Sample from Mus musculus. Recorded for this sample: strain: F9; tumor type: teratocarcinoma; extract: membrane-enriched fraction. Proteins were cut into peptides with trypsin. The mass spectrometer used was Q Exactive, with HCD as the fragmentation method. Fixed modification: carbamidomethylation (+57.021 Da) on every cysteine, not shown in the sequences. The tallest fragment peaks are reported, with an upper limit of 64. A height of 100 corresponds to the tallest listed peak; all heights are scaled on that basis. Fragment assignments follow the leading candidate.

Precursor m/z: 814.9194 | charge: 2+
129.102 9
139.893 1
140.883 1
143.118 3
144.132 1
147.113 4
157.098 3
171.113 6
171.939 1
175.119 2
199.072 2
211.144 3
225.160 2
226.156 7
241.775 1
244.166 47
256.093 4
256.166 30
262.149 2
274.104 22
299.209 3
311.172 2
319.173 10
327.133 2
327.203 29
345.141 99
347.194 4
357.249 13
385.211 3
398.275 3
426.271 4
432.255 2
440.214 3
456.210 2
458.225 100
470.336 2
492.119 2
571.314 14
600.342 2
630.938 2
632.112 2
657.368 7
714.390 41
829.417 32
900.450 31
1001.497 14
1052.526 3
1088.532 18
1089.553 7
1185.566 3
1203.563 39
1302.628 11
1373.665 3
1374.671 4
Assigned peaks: 175.119: y1+ +R, 262.149: y2+ +S, 319.173: y3+ +G, 432.255: y4+ +L, 600.342: y6+ +PA, 657.368: y7+ +G, 714.390: y8+ +G, 829.417: y9+ +N[Deamidated], 900.450: y10+ +A, 1001.497: y11+ +T, 1088.532: y12+ +S, 1203.563: y13+ +D, 1302.628: y14+ +V, 1373.665: y15+ +A, 157.098: b2+ +GV, 256.166: b3+ +V, 327.203: b4+ +A, 426.271: b5+ +V, 129.102: a2+, 299.209: a4+, 398.275: a5+, 143.118: internal-VA-CO, 171.113: internal-VA, 345.141: internal-TAN[Deamidated]G, 1374.671: y15+ iso1
Plausible peptides: {"GVVAVDSTAN[Deamidated]GGPALGSR": 0.99}
Share of listed intensity explained: 61%
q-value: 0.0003
From protein: Amino acid transporter (Slc1a5, Q5U647)
Location: 12-29
Species: Mus musculus
Measured neutral mass: 1627.824 Da
Residues the ladder does not order: G1-V2, P13-A14